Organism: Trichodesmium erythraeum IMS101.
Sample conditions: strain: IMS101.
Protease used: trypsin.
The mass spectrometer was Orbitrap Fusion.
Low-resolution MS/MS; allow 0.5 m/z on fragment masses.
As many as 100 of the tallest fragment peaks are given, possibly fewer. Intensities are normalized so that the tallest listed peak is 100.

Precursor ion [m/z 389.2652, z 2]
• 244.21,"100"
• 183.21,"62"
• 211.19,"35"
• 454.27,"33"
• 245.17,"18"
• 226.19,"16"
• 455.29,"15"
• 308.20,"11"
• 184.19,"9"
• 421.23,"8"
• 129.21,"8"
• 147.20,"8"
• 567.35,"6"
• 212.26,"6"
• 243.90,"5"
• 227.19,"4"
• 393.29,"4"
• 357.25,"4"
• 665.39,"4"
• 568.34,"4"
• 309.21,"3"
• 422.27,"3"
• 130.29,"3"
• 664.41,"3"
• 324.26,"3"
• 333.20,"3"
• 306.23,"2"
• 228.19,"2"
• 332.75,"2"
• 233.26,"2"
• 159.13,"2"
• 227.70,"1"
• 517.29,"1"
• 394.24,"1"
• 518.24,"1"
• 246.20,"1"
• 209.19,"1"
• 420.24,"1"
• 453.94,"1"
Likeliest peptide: LPIPIPK, 99%
Modified residues: none | Molecular formula: C39H68N8O8 | Monoisotopic mass: 776.5160 Da | Explained intensity: 71% | Backbone bonds with an ion: 6 of 6 | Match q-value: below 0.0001 | Protein: Large ribosomal subunit protein uL6 (rplF, Q110C1) | Precursor neutral mass: 776.516 Da | Residues the ladder does not order: none
Annotated peaks:
* 147.20 = y1+
* 183.21 = a2+
* 211.19 = b2+
* 226.19 = y2-H2O+
* 244.21 = y2+
* 324.26 = b3+
* 357.25 = y3+
* 393.29 = a4+
* 421.23 = b4+
* 454.27 = y4+
* 567.35 = y5+
* 664.41 = y6+